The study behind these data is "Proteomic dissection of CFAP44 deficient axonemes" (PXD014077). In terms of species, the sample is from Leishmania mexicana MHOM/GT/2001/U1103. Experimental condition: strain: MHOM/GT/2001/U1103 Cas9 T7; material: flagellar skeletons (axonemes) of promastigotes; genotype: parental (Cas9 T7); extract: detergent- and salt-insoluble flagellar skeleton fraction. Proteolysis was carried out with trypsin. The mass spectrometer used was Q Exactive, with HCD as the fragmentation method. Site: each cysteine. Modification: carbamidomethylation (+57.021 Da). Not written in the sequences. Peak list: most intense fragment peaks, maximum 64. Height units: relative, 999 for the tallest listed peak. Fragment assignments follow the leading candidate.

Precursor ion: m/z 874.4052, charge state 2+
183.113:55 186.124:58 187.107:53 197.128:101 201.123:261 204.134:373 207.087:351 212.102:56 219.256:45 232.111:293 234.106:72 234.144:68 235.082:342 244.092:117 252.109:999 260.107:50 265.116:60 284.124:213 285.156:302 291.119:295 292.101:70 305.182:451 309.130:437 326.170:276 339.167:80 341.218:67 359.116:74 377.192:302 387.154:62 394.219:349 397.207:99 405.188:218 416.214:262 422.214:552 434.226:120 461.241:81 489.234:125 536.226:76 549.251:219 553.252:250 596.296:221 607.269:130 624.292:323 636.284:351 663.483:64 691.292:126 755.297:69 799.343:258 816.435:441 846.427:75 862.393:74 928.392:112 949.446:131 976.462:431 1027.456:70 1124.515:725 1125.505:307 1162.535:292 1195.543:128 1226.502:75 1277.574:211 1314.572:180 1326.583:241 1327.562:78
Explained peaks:
- 204.13: y2 +GK
- 305.18: y3 +T
- 434.23: y4 +E
- 549.25: y5 +D
- 636.28: y6 +S
- 799.34: y7 +Y
- 928.39: y8 +E
- 1027.46: y9 +V
- 1124.52: y10 +P
- 1195.54: y11 +A
- 1326.58: y12 +M
- 252.11: b2 +HN
- 309.13: b3 +G
- 422.21: b4 +I
- 553.25: b5 +M
- 624.29: b6 +A
- 949.45: b9 +PVE
- 1314.57: b12 +YSD
- 186.12: y2-H2O
- 187.11: y2-NH3
- 416.21: y4-H2O
- 235.08: b2-NH3
- 291.12: b3-H2O
- 292.10: b3-NH3
- 405.19: b4-NH3
- 536.23: b5-NH3
- 607.27: b6-NH3
- 394.22: a4
- 596.30: a6
- 197.13: PV internal
- 285.16: NGI internal
- 326.17: PVE internal
- 397.21: APVE internal
- 489.23: PVEY internal
- 691.29: PVEYSD internal
Putative IDs:
1. HNGIMAPVEYSDETGK (0.95)
Error: +4.3 ppm | Bond coverage: 13 of 15 | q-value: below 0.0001 | Source protein: Adenylosuccinate synthetase (LMXM_13_1190, E9APE3) | Measured neutral mass: 1746.796 Da | Order not fixed by the main ion series: H1-N2, G15-K16